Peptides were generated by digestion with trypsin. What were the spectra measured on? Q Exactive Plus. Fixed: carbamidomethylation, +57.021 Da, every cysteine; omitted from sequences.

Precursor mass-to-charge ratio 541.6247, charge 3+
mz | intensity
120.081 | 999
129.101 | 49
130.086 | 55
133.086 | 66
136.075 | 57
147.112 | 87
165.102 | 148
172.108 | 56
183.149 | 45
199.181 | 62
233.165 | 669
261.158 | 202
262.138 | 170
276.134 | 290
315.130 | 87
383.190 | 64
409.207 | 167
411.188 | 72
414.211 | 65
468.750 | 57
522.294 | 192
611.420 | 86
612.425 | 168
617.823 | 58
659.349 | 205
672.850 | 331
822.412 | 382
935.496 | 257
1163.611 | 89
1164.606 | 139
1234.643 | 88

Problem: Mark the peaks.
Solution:
| m/z | ion |
|---|---|
| 147.112 | y1 |
| 262.138 | y2 |
| 409.207 | y3 |
| 522.294 | y4 |
| 659.349 | y5 |
| 822.412 | y6 |
| 935.496 | y7 |
| 1163.611 | y9 |
| 1234.643 | y10 |
| 617.823 | y10^2 |
| 261.158 | b2 |
| 129.101 | y1-H2O |
| 130.086 | y1-NH3 |
| 672.850 | b11-NH3^2 |
| 233.165 | a2 |
| 276.134 | int. FQ |
| 315.130 | int. QAD |
| 414.211 | int. IYH |
| 120.081 | immonium F |
| 136.075 | immonium Y |

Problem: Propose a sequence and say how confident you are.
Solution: IFQADIIYHLFDK
Confidence: 0.99